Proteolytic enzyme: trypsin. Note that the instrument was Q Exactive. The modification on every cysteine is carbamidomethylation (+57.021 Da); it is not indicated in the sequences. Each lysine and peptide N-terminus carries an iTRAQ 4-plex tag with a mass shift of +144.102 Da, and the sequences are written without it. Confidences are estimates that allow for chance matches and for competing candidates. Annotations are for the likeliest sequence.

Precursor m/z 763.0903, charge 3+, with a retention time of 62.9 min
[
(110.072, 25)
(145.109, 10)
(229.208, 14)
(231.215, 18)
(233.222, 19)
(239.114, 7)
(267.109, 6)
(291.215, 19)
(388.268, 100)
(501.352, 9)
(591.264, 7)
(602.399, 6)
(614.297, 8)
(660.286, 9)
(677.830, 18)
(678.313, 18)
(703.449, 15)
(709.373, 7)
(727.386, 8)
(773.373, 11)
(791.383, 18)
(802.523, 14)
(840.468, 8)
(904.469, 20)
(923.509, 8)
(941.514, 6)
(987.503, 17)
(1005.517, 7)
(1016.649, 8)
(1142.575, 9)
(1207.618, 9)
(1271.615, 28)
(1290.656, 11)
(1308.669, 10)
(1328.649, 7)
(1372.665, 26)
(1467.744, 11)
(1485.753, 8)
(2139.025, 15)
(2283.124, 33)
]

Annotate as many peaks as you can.
291.215 [y1 +K]; 388.268 [y2 +P]; 501.352 [y3 +L]; 602.399 [y4 +T]; 703.449 [y5 +T]; 802.523 [y6 +V]; 1016.649 [y8 +TI]; 591.264 [b4]; 791.383 [b6 +SL]; 904.469 [b7 +L]; 1005.517 [b8 +T]; 1142.575 [b9 +H]; 1271.615 [b10 +E]; 1372.665 [b11 +T]; 1485.753 [b12 +I]; 660.286 [b5-18]; 727.386 [b6-64]; 773.373 [b6-18]; 840.468 [b7-64]; 941.514 [b8-64]; 987.503 [b8-18]; 1207.618 [b10-64]; 1308.669 [b11-64]; 677.830 [b11-18(2+)]; 1467.744 [b12-18]; 239.114 [internal-TH]; 267.109 [internal-HE]; 110.072 [imm. H]; 145.109 [cleaved tag]

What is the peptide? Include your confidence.
NM[+15.9949]ANSLLTHETIVTTLPK - near certain

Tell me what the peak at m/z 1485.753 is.
You are looking at b12 at m/z 1485.753, which corresponds to the first 12 residues (NMANSLLTHETI), charge 1+.

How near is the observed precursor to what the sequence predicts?
The calculated m/z is 763.0905, so the error is -0.3 ppm.